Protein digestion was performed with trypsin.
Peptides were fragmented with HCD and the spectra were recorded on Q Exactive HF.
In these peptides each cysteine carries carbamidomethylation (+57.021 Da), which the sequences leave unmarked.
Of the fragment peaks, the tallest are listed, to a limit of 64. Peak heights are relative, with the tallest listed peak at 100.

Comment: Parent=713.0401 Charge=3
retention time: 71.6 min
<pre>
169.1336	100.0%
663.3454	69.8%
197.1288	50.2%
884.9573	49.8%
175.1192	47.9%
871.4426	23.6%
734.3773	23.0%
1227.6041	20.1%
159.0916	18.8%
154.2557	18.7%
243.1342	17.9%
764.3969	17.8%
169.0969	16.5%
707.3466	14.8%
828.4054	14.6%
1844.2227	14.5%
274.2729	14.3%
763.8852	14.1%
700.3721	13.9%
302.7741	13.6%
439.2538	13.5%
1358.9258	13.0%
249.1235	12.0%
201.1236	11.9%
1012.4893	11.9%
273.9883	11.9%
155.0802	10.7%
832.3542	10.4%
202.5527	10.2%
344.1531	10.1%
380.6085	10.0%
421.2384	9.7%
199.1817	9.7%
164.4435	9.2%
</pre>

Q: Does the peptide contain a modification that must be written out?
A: Modifications to report: none.

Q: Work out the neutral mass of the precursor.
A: 2136.098 Da, calculated as (m/z − 1.00728) × 3.

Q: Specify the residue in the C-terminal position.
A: R, arginine.

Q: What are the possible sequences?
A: ATPVIELWNLEHAPYLDR [almost certain]

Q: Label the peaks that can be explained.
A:
175.1192	y1
663.3454	y5
734.3773	y6
871.4426	y7
1227.6041	y10
707.3466	y11^2
763.8852	y12^2
828.4054	y13^2
884.9573	y14^2
155.0802	b2-H2O
169.0969	AP internal
169.1336	PV-CO internal
197.1288	PV internal
243.1342	IE internal
439.2538	PVIE internal
159.0916	imm. W